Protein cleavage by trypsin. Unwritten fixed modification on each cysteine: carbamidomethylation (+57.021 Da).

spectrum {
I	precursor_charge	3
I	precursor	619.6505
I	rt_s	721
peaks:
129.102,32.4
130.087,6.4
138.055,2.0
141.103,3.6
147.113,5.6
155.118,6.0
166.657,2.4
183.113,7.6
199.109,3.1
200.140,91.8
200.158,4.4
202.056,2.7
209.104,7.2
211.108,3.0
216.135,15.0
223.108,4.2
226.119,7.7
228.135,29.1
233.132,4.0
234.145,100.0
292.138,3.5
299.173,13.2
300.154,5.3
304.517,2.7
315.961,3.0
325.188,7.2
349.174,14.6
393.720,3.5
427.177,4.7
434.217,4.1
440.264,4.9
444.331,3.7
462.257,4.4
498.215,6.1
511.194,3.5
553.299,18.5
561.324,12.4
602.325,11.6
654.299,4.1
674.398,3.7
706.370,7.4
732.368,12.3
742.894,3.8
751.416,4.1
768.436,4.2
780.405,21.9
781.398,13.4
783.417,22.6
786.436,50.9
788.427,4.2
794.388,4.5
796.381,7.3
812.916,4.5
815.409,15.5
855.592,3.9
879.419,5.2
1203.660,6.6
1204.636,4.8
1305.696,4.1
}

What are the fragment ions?
147.11 is y1, 234.15 is y2, 349.17 is y3, 462.26 is y4, 561.32 is y5, 786.44 is y7, 393.72 is y7++, 602.33 is y11++, 706.37 is y13++, 815.41 is y15++, 228.14 is b2, 299.17 is b3, 292.14 is b5++, 654.30 is b6, 796.38 is b8, 129.10 is y1-H2O, 130.09 is y1-NH3, 216.14 is y2-H2O, 768.44 is y7-H2O, 211.11 is b2-NH3, 879.42 is b9-CH4SO, 200.14 is a2, 209.10 is internal-HA, 226.12 is internal-PQ, 325.19 is internal-PQV, 427.18 is internal-AM[Oxidation]HA, 553.30 is internal-PQVLD

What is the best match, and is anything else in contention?
#1 NIAM[Oxidation]HAAAM[Oxidation]KPQVLDSK, confident

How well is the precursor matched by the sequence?
The calculated m/z is 619.6501, so the error is +0.7 ppm.

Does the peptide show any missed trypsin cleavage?
No missed sites.

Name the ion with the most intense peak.
m/z 234.145 is assigned as y2, that is, the last 2 residues (SK), charge 1+.